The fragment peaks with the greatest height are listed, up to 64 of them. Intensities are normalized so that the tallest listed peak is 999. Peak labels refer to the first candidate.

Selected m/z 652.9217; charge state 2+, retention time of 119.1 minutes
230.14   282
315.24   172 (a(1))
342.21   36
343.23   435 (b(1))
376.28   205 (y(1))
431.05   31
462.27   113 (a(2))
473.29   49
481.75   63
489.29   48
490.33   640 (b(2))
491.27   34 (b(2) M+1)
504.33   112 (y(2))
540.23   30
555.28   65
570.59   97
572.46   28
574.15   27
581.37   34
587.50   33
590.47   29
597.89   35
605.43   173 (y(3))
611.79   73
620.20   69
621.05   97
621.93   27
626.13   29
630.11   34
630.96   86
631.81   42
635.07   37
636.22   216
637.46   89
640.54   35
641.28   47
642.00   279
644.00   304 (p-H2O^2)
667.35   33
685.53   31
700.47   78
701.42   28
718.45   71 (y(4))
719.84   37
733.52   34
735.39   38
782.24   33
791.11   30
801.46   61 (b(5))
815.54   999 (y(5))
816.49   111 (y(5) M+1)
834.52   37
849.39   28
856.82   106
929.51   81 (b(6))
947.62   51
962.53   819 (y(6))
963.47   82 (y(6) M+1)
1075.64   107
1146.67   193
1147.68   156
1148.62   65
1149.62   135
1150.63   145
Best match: [TMT6plex]-IFPLTQK[TMT6plex]
Certainty: 0.99
Elemental formula: C57[13C]8H107N11[15N]2O14
Matched intensity: 56%
Bond coverage: 6 of 6
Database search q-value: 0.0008
Taxon: Homo sapiens
Residues the ladder does not order: none

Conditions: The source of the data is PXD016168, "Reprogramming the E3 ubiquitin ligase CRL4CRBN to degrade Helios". The sample originates from Homo sapiens. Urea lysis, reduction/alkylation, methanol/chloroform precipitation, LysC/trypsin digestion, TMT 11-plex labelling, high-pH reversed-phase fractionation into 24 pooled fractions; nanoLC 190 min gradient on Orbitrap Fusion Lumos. Conditions of this sample: run type: fraction series; strain: Jurkat; material: cells; health: T-cell acute lymphoblastic leukemia cell line; time: 4 hours; tmt channels: vehicle (DMSO) x3, ALV1 1 µM, ALV2 1 µM; fraction: 6. Protease: trypsin. Spectra were acquired by CID fragmentation; the instrument was Orbitrap Fusion Lumos. Fragment masses are of low resolution, good to about 0.5 m/z.